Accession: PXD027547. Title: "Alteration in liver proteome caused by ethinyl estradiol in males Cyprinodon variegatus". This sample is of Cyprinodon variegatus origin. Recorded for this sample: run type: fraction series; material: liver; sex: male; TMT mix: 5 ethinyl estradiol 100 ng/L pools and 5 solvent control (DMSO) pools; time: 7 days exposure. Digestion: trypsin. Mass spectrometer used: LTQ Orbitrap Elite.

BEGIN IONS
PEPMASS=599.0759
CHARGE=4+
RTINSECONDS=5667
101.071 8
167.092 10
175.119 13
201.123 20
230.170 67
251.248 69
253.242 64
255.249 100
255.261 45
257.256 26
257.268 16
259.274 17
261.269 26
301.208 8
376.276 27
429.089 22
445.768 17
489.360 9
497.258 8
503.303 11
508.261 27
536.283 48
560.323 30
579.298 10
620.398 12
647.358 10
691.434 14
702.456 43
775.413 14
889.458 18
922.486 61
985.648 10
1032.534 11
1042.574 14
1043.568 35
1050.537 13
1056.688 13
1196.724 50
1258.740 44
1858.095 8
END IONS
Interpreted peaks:
175.119,y1 +R
497.258,y3 +H(cam)Q
922.486,y7
1050.537,y8 +Q
301.208,b1 +(tmt)-A
503.303,b3 +TT
560.323,b4 +G
647.358,b5 +S
775.413,b6 +Q
889.458,b7 +N
1032.534,y8-H2O
101.071,immonium Q
230.170,tag ion
Best hit: (tmt)-ATTGSQNILDIQPTNIH(cam)QR [likely]
Neutral mass: 2392.274 Da